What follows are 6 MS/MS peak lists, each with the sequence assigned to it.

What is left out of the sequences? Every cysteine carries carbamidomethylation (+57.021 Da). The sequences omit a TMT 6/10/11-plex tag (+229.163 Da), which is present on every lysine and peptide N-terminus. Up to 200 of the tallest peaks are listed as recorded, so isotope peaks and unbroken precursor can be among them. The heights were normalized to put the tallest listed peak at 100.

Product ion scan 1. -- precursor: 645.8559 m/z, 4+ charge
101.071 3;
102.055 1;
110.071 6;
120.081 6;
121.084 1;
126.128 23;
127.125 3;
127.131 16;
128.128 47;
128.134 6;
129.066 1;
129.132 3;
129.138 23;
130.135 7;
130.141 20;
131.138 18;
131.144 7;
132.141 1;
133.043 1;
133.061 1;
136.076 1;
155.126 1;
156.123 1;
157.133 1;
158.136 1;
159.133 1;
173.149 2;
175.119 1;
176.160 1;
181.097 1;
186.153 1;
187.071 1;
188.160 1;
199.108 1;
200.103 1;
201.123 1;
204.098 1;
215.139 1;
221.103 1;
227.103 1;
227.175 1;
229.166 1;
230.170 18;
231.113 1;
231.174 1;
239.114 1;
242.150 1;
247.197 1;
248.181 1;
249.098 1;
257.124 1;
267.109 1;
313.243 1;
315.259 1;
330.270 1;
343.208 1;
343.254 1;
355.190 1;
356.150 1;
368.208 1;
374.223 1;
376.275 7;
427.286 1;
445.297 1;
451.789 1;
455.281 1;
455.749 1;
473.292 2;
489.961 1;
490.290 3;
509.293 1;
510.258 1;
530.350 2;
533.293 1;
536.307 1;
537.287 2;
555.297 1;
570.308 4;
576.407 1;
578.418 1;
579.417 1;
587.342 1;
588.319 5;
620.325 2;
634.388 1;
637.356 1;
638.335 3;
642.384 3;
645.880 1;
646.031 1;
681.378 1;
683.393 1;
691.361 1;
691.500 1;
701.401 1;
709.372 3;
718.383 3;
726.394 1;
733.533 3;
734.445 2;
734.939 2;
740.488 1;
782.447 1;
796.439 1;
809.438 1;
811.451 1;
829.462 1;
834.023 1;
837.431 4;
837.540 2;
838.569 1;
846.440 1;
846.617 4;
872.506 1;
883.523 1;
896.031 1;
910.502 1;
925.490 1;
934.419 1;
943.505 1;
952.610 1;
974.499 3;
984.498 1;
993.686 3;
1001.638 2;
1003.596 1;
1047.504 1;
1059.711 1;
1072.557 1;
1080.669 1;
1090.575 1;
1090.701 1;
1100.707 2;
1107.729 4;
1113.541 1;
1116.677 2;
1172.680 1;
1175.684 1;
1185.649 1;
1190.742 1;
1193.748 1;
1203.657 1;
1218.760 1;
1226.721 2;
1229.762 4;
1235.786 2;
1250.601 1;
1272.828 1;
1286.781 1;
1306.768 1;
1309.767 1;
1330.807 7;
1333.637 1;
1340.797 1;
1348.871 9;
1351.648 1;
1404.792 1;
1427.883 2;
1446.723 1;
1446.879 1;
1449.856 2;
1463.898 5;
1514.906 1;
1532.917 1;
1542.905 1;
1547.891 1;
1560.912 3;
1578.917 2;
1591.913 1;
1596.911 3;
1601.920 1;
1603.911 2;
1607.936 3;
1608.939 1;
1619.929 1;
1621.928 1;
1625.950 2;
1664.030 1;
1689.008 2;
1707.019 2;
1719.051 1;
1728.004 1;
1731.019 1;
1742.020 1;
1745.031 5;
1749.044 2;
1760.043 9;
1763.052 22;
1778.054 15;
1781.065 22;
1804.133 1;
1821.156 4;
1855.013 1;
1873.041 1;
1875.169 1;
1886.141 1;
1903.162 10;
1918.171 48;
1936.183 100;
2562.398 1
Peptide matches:
- GSYTAQFEHTILLRPTCK | 90%
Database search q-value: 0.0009
Stretches of unproven order: G1-S2, L13-P15
Peak identities: 101.071 is imm. Q; 102.055 is imm. E; 110.071 is imm. H; 120.081 is imm. F; 121.084 is imm. F 13C; 126.128 is reporter ion; 127.125 is reporter ion; 127.131 is reporter ion; 128.128 is reporter ion; 128.134 is reporter ion; 129.132 is reporter ion; 129.138 is reporter ion; 130.135 is reporter ion; 130.141 is reporter ion; 131.138 is reporter ion; 131.144 is reporter ion; 132.141 is reporter ion 13C; 133.043 is imm. C(cam); 136.076 is imm. Y; 230.170 is whole tag; 231.174 is whole tag 13C; 374.223 is b2; 376.275 is y1; 489.961 is y10^3; 509.293 is a3; 536.307 is y2; 537.287 is b3; 620.325 is b4-H2O; 637.356 is y3; 638.335 is b4; 681.378 is a5; 691.361 is b5-H2O; 709.372 is b5; 809.438 is a6; 837.431 is b6; 984.498 is b7; 1003.596 is y6; 1113.541 is b8; 1116.677 is y7; 1229.762 is y8; 1250.601 is b9; 1330.807 is y9; 1333.637 is b10-H2O; 1351.648 is b10; 1446.723 is b11-H2O; 1449.856 is y10-H2O; 1596.911 is y11; 1855.013 is y13-NH3

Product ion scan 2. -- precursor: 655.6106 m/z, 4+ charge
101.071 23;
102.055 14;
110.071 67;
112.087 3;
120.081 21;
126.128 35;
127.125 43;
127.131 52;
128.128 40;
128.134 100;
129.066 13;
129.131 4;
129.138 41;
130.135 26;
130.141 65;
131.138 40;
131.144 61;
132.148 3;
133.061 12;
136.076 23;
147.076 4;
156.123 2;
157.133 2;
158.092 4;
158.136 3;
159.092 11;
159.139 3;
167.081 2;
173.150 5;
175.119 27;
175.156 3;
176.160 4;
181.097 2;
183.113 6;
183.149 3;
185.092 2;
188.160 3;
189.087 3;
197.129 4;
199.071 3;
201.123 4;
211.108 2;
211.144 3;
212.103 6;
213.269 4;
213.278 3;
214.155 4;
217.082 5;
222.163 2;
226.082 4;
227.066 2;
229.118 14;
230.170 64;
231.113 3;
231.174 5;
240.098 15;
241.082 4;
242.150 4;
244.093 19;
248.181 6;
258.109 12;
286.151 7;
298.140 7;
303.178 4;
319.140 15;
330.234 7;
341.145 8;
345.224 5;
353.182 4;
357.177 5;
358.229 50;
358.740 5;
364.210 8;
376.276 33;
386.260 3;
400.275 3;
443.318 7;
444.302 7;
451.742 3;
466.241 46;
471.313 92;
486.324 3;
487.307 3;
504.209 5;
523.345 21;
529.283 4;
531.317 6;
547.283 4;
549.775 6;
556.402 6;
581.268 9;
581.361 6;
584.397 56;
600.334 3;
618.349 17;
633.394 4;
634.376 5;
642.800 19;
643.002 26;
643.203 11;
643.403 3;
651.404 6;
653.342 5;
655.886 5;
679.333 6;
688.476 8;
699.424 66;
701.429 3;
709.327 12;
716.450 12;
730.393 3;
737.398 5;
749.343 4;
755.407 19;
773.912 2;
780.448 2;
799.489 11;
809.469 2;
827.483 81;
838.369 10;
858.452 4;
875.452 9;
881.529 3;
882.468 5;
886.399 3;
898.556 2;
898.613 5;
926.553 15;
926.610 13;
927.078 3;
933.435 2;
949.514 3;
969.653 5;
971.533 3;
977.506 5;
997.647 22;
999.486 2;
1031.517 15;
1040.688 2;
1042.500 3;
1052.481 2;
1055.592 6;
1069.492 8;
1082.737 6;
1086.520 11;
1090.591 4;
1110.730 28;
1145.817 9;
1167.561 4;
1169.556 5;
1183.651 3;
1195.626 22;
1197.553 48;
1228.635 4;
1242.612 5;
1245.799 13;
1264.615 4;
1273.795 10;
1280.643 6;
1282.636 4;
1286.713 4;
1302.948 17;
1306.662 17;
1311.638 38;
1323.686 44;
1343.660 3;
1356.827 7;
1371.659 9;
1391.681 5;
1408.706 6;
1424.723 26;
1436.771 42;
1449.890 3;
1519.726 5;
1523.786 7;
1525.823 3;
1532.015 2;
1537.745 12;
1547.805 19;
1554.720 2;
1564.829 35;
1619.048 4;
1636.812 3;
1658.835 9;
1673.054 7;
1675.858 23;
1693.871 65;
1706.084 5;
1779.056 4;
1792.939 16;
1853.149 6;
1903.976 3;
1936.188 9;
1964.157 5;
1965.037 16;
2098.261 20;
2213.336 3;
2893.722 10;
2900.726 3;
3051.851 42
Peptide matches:
- QLLDQVEQIQKEQDYQR | 99%
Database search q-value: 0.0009
Stretches of unproven order: none
Peak identities: 101.071 is imm. Q; 102.055 is imm. E; 112.087 is imm. R-NH3; 126.128 is reporter ion; 127.125 is reporter ion; 127.131 is reporter ion; 128.128 is reporter ion; 128.134 is reporter ion; 129.131 is reporter ion; 129.138 is reporter ion; 130.135 is reporter ion; 130.141 is reporter ion; 131.138 is reporter ion; 131.144 is reporter ion; 132.148 is reporter ion 13C; 136.076 is imm. Y; 158.092 is y1-NH3; 175.119 is y1; 201.123 is LD-CO internal; 214.155 is QI-CO internal; 229.118 is LD internal; 230.170 is whole tag; 231.174 is whole tag 13C; 240.098 is EQ-H2O internal; 242.150 is QI internal; 244.093 is DQ internal; 258.109 is EQ internal; 286.151 is y2-NH3; 303.178 is y2; 330.234 is a1; 357.177 is LDQ internal; 358.229 is b1; 443.318 is a2; 466.241 is y3; 471.313 is b2; 486.324 is QK internal; 487.307 is KE internal; 556.402 is a3; 581.268 is y4; 584.397 is b3; 653.342 is y8-H2O^2; 699.424 is b4; 709.327 is y5; 730.393 is KEQD internal; 773.912 is y10-H2O^2; 799.489 is a5; 809.469 is b5-H2O; 827.483 is b5; 838.369 is y6; 898.556 is a6; 926.553 is b6; 1055.592 is b7; 1183.651 is b8; 1195.626 is y7; 1306.662 is y8-NH3; 1323.686 is y8; 1436.771 is y9; 1547.805 is y10-NH3; 1564.829 is y10; 1675.858 is y11-H2O; 1693.871 is y11; 1792.939 is y12; 1903.976 is y13-NH3

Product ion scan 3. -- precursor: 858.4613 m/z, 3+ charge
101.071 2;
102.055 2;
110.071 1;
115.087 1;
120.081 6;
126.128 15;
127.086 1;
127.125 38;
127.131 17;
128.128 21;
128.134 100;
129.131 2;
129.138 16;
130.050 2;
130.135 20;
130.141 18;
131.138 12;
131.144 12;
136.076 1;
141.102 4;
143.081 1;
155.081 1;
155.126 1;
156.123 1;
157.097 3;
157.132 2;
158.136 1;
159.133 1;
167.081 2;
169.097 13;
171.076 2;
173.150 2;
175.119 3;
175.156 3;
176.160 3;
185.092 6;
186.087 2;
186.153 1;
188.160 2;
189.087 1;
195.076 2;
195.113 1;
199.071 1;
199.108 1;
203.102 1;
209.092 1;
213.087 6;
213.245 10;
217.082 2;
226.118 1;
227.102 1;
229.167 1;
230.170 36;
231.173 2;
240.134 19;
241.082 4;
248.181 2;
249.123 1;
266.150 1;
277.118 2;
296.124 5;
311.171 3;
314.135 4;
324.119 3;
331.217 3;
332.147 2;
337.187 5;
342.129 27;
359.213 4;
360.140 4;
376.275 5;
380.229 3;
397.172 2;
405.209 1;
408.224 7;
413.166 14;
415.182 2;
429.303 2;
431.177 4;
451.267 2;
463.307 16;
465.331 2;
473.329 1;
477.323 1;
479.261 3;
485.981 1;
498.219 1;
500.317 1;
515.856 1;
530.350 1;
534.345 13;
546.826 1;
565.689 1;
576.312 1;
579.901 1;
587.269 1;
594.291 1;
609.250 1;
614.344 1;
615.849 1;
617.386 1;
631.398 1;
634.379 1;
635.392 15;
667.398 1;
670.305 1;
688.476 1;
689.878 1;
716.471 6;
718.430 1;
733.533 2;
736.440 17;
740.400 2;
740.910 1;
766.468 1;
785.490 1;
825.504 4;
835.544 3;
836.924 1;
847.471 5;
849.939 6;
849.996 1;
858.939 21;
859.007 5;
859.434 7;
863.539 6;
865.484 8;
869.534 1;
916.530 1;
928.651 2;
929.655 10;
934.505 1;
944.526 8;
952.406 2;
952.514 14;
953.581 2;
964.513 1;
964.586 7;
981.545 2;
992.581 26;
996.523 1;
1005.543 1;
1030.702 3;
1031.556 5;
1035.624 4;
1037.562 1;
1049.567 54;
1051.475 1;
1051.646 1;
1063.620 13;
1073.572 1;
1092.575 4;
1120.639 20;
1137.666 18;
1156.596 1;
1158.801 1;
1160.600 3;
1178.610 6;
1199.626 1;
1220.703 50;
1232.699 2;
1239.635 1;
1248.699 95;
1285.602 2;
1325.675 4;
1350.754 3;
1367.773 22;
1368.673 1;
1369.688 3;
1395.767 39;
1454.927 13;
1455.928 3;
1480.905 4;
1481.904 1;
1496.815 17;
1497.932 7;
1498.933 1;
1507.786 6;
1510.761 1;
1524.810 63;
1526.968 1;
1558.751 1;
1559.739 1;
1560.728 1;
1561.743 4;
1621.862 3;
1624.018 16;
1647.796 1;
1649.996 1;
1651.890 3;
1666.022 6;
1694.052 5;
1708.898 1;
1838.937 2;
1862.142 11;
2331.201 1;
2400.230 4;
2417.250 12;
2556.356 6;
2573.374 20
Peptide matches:
- EKFEAGQFEPSETTAKS | 99%
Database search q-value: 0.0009
Stretches of unproven order: K16-S17
Peak identities: 101.071 is imm. Q; 102.055 is imm. E; 120.081 is imm. F; 126.128 is reporter ion; 127.125 is reporter ion; 127.131 is reporter ion; 128.128 is reporter ion; 128.134 is reporter ion; 129.131 is reporter ion; 129.138 is reporter ion; 130.135 is reporter ion; 130.141 is reporter ion; 131.138 is reporter ion; 131.144 is reporter ion; 157.097 is PS-CO internal; 167.081 is PS-H2O internal; 185.092 is PS internal; 186.087 is GQ internal; 189.087 is SE-CO internal; 199.071 is SE-H2O internal; 199.108 is EP-CO internal; 203.102 is TT internal; 209.092 is EP-H2O internal; 217.082 is SE internal; 227.102 is EP internal; 230.170 is whole tag; 231.173 is whole tag 13C; 249.123 is FE-CO internal; 277.118 is FE internal; 296.124 is EPS-H2O internal; 314.135 is EPS internal; 331.217 is a1; 332.147 is ETT internal; 359.213 is b1; 415.182 is PSET internal; 429.303 is AK internal; 463.307 is y2; 530.350 is TAK internal; 534.345 is y3; 587.269 is PSETTA internal; 615.849 is b7-H2O^2; 617.386 is y4-H2O; 631.398 is TTAK internal; 634.379 is KFE internal; 635.392 is y4; 688.476 is a2; 689.878 is b8-NH3^2; 716.471 is b2; 718.430 is y5-H2O; 736.440 is y5; 835.544 is a3; 847.471 is y6-H2O; 863.539 is b3; 865.484 is y6; 934.505 is y7-H2O; 952.514 is y7; 964.586 is a4; 992.581 is b4; 1031.556 is y8-H2O; 1035.624 is a5; 1049.567 is y8; 1063.620 is b5; 1120.639 is b6; 1160.600 is y9-H2O; 1178.610 is y9; 1220.703 is a7; 1248.699 is b7; 1325.675 is y10; 1367.773 is a8; 1395.767 is b8; 1496.815 is a9; 1507.786 is b9-NH3; 1510.761 is y12; 1524.810 is b9; 1621.862 is b10; 1708.898 is b11; 2573.374 is precursor

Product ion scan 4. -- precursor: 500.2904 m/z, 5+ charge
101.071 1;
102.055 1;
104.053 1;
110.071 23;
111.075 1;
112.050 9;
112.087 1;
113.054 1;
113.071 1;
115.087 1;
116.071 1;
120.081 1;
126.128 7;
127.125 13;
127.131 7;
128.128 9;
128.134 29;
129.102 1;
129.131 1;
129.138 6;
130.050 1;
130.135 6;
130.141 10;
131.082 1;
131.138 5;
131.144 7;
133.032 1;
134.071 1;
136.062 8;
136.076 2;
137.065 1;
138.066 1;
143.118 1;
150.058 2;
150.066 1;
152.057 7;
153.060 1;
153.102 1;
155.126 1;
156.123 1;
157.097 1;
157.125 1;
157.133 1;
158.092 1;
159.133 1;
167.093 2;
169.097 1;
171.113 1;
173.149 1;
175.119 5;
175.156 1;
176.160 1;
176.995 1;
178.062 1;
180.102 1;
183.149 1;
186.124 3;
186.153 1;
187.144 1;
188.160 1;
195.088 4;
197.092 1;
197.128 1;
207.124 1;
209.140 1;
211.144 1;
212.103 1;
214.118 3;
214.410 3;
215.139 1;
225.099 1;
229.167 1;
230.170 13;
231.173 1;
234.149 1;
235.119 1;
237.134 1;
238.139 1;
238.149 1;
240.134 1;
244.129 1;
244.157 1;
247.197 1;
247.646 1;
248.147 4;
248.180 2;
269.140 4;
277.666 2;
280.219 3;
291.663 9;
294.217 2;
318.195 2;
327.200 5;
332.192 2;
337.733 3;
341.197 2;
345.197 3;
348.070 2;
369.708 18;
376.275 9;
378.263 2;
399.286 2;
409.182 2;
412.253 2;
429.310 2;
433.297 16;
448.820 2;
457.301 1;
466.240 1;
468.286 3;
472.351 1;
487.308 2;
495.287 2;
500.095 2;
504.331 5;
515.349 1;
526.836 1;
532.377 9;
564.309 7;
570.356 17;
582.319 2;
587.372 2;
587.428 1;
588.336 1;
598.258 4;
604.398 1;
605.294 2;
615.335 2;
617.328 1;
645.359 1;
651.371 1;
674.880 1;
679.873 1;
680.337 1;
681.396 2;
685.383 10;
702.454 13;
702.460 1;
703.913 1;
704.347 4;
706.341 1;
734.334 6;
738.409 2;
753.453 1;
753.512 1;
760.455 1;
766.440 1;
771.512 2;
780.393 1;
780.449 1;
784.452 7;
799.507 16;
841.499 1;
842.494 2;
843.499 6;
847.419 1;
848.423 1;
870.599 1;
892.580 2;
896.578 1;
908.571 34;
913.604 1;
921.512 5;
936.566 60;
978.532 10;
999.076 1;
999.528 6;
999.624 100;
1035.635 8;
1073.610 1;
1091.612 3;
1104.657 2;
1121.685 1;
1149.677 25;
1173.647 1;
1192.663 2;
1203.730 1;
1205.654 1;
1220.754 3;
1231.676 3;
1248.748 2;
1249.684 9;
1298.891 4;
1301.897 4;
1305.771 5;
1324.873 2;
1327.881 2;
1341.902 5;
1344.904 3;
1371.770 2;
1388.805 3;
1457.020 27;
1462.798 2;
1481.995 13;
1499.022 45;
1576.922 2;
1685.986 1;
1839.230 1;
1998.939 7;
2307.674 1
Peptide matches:
- DKPHVNVGTIGHVDHGK | 99%
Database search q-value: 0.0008
Stretches of unproven order: none
Peak identities: 110.071 is imm. H; 111.075 is imm. H 13C; 126.128 is reporter ion; 127.125 is reporter ion; 127.131 is reporter ion; 128.128 is reporter ion; 128.134 is reporter ion; 129.131 is reporter ion; 129.138 is reporter ion; 130.135 is reporter ion; 130.141 is reporter ion; 131.138 is reporter ion; 131.144 is reporter ion; 230.170 is whole tag; 231.173 is whole tag 13C; 345.197 is b1; 376.275 is y1; 409.182 is GHVD internal; 433.297 is y2; 570.356 is y3; 674.880 is y11^2; 685.383 is y4; 702.454 is b2; 703.913 is b9^2; 760.455 is b10^2; 766.440 is y5-H2O; 771.512 is a3; 780.449 is b11-NH3^2; 784.452 is y5; 799.507 is b3; 908.571 is a4; 921.512 is y6; 936.566 is b4; 978.532 is y7; 1035.635 is b5; 1073.610 is y8-H2O; 1091.612 is y8; 1121.685 is a6; 1149.677 is b6; 1192.663 is y9; 1220.754 is a7; 1231.676 is y10-H2O; 1248.748 is b7; 1249.684 is y10; 1305.771 is b8; 1388.805 is b9-H2O; 1462.798 is y12; 1576.922 is b11

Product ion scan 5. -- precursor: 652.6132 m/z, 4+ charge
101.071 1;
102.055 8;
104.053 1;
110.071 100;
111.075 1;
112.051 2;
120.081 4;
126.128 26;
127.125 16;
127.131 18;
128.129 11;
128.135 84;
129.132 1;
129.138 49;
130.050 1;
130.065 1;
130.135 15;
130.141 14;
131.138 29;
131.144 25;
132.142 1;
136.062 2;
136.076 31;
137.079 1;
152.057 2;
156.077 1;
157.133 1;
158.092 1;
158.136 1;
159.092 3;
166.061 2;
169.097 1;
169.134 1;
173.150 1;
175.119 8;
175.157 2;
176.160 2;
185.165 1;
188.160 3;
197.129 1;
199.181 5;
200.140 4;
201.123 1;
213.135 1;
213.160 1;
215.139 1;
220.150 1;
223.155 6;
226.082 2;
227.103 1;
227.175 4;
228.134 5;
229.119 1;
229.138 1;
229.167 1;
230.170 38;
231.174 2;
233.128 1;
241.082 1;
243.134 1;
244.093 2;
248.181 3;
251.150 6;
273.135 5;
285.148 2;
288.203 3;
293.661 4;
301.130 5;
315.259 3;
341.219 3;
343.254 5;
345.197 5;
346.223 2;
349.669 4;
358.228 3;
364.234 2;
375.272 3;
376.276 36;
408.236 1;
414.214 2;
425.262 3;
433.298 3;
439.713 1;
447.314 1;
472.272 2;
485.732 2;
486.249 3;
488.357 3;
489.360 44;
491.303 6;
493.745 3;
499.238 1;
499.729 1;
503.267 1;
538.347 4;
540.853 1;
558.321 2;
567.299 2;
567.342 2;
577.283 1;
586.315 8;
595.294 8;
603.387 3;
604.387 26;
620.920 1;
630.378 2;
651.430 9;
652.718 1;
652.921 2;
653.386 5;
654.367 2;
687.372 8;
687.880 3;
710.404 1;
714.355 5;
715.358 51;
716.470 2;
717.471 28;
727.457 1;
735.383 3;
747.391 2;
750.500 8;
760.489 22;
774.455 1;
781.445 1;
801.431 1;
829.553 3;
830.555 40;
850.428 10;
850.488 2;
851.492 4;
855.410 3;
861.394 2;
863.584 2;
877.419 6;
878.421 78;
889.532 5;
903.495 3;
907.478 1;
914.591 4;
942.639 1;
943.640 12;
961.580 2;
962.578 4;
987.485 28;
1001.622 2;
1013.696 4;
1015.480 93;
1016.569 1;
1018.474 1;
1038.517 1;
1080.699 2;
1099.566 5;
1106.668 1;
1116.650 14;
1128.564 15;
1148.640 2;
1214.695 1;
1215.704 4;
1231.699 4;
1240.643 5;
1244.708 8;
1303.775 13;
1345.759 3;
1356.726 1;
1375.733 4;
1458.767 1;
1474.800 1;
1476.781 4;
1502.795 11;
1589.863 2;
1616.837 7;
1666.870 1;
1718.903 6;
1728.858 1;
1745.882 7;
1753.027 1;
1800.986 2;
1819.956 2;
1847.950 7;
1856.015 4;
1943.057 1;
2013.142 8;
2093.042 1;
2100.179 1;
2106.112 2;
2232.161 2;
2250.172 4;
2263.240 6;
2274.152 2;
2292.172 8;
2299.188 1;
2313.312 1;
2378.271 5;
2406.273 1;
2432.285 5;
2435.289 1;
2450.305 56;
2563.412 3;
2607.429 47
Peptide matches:
- DYSPYYKTIEELRDK | 90%
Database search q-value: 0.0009
Stretches of unproven order: P4-Y5, L12-R13
Peak identities: 102.055 is imm. E; 126.128 is reporter ion; 127.125 is reporter ion; 127.131 is reporter ion; 128.129 is reporter ion; 128.135 is reporter ion; 129.132 is reporter ion; 129.138 is reporter ion; 130.135 is reporter ion; 130.141 is reporter ion; 131.138 is reporter ion; 131.144 is reporter ion; 132.142 is reporter ion 13C; 136.076 is imm. Y; 137.079 is imm. Y 13C; 230.170 is whole tag; 231.174 is whole tag 13C; 345.197 is b1; 376.276 is y1; 491.303 is y2; 567.299 is a3; 577.283 is b3-H2O; 595.294 is b3; 630.378 is y3-NH3; 760.489 is y4; 855.410 is b5; 889.532 is y5; 1018.474 is b6; 1214.695 is y8-H2O; 1375.733 is b7; 1458.767 is b8-H2O; 1476.781 is b8; 1589.863 is b9; 1718.903 is b10; 1753.027 is y10; 1819.956 is a11; 1847.950 is b11; 2013.142 is y12; 2100.179 is y13; 2232.161 is b14; 2263.240 is y14; 2607.429 is precursor

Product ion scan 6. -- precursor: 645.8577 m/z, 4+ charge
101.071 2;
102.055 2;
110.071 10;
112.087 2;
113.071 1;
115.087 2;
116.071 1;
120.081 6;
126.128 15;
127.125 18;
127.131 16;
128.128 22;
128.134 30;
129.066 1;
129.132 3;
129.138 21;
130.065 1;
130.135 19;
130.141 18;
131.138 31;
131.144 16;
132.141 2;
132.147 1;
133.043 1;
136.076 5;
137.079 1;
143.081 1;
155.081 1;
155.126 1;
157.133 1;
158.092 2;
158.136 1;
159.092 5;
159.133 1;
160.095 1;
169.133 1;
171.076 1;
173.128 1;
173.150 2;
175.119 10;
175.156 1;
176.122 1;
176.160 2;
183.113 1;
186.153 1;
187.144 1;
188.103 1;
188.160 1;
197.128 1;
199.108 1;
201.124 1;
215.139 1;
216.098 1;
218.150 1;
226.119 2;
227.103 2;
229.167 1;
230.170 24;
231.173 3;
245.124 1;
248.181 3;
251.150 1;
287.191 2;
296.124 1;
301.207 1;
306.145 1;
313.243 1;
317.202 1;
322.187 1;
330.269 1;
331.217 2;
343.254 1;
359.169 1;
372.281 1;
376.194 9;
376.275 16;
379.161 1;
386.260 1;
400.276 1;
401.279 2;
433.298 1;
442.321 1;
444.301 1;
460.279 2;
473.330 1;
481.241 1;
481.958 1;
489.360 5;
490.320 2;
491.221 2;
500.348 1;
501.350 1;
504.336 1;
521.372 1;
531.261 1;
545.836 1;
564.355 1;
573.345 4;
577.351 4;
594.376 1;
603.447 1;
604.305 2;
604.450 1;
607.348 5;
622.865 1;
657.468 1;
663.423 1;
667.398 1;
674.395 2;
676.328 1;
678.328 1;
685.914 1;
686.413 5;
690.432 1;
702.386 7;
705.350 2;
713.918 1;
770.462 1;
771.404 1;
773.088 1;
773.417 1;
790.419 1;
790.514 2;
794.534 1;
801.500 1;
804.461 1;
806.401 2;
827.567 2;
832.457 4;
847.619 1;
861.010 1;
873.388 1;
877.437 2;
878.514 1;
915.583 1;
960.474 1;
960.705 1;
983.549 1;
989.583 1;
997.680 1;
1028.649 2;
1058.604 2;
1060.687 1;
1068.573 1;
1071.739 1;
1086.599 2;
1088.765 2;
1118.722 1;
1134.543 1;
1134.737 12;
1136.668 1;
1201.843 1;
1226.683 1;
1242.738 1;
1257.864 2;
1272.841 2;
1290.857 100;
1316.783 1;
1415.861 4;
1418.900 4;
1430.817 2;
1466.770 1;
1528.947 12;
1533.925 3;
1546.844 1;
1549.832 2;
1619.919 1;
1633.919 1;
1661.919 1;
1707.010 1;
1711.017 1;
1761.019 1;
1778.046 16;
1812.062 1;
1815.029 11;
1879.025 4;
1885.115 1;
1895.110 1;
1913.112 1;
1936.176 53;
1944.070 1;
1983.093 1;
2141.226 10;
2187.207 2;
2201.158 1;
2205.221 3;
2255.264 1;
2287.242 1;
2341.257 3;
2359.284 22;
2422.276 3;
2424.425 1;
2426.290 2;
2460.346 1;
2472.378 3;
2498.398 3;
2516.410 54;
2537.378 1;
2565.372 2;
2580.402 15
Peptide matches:
- TIEELRDKIM[Oxidation]ATTIDNSR | 90%
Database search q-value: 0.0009
Stretches of unproven order: L5-D7, I9-M10, N16-S17
Peak identities: 102.055 is imm. E; 112.087 is imm. R-NH3; 126.128 is reporter ion; 127.125 is reporter ion; 127.131 is reporter ion; 128.128 is reporter ion; 128.134 is reporter ion; 129.132 is reporter ion; 129.138 is reporter ion; 130.135 is reporter ion; 130.141 is reporter ion; 131.138 is reporter ion; 131.144 is reporter ion; 132.141 is reporter ion 13C; 132.147 is reporter ion 13C; 158.092 is y1-NH3; 175.119 is y1; 176.122 is y1 13C; 230.170 is whole tag; 231.173 is whole tag 13C; 245.124 is y2-NH3; 331.217 is b1; 359.169 is y3-NH3; 376.194 is y3; 444.301 is b2; 481.958 is b8^3; 491.221 is y4; 573.345 is b3; 604.305 is y5; 674.395 is a4; 702.386 is b4; 705.350 is y6; 713.918 is b8-NH3^2; 770.462 is b9-NH3^2; 806.401 is y7; 877.437 is y8; 960.474 is y9-CH4SO; 1058.604 is a7; 1086.599 is b7; 1430.817 is y11-CH4SO; 1711.017 is b11-CH4SO; 1812.062 is b12-CH4SO; 1815.029 is y14-CH4SO; 1879.025 is y14; 1913.112 is b13-CH4SO; 1944.070 is y15-CH4SO; 2141.226 is b15-CH4SO; 2187.207 is b15-H2O; 2205.221 is b15; 2255.264 is b16-CH4SO; 2580.402 is precursor

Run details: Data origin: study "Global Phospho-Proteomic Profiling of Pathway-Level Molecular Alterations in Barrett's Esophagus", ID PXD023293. The sample derives from Homo sapiens. Protease: trypsin. The mass spectrometer was Q Exactive HF-X. Fragment m/z values are singly charged equivalents where a charge could be assigned, and as recorded otherwise.